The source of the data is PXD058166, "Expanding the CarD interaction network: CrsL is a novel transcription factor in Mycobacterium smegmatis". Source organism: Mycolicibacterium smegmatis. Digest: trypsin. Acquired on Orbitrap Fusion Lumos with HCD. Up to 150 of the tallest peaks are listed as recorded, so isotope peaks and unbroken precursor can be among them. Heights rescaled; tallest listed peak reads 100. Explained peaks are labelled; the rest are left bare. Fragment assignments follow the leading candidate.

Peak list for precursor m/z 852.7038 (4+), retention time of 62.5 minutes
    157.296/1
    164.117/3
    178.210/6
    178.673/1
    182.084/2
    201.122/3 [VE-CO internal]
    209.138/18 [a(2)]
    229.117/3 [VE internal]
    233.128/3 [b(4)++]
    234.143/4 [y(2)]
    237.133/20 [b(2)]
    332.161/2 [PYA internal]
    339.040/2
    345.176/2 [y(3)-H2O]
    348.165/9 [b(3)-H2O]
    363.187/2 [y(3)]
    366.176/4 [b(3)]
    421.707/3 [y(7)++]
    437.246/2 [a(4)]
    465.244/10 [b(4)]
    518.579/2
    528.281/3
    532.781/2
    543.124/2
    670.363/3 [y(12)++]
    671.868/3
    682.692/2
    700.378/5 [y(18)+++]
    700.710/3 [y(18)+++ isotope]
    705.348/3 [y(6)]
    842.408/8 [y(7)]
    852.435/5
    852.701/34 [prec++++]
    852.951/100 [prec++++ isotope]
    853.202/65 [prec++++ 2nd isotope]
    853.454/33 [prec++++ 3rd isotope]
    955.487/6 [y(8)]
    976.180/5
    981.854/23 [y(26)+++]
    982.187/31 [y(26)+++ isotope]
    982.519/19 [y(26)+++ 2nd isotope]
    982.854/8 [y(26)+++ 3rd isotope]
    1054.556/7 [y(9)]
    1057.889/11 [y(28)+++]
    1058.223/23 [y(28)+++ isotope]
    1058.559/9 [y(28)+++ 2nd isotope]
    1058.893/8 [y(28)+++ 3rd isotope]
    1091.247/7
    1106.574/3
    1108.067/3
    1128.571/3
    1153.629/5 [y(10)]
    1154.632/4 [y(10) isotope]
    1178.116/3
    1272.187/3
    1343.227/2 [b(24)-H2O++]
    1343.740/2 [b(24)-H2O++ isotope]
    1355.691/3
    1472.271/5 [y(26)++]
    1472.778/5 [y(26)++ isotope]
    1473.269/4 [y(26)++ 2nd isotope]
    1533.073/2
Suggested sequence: HVEVPYAATIIDRIEVFDSVVVIHRADESK - 90%
Theoretical neutral mass: 3406.7885 Da
Intensity explained: 89%
Bonds covered: 12 of 29
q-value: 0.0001
Measured neutral mass: 3406.786 Da